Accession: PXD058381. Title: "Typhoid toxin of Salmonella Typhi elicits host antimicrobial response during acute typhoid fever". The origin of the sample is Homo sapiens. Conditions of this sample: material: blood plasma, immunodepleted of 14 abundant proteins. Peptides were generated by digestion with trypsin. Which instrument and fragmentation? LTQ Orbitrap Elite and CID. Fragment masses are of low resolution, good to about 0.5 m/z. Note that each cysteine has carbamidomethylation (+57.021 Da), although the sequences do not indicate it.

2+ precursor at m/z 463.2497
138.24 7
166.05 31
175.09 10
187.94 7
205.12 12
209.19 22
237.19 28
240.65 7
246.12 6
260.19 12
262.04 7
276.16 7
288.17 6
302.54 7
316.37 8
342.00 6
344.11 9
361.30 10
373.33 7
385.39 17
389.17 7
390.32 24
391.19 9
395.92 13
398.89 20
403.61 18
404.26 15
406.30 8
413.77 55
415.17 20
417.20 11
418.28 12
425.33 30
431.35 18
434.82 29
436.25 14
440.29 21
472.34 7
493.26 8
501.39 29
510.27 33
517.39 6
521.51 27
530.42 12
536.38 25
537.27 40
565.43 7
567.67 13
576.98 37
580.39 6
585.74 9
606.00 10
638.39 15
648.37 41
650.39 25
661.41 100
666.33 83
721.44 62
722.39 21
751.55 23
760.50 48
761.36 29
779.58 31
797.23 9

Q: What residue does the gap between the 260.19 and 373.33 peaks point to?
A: The step is 113.14; leucine or isoleucine (L/I) has residue mass 113.08 and matches it.

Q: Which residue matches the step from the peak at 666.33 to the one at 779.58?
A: A residue mass of 113.08, that of leucine or isoleucine (L/I), matches the observed gap of 113.25.

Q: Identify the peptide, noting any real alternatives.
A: [Formyl]-HVCGALLK
Probability correct: 0.90

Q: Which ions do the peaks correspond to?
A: 138.24 (a1+), 166.05 (b1+), 237.19 (a2+), 260.19 (y2+), 373.33 (y3+), 425.33 (b3+), 501.39 (y5+), 638.39 (a6+), 648.37 (b6-H2O+), 661.41 (y6+), 666.33 (b6+), 760.50 (y7+), 761.36 (y7+ isotope), 779.58 (b7+)

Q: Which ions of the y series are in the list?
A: y2, y3, y5, y6 and y7.

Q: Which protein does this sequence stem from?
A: Afamin (AFM, P43652), residues 222 to 229.

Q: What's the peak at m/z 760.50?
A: The signal at m/z 760.50 is annotated y7+: the last 7 residues (VCGALLK), charge 1+.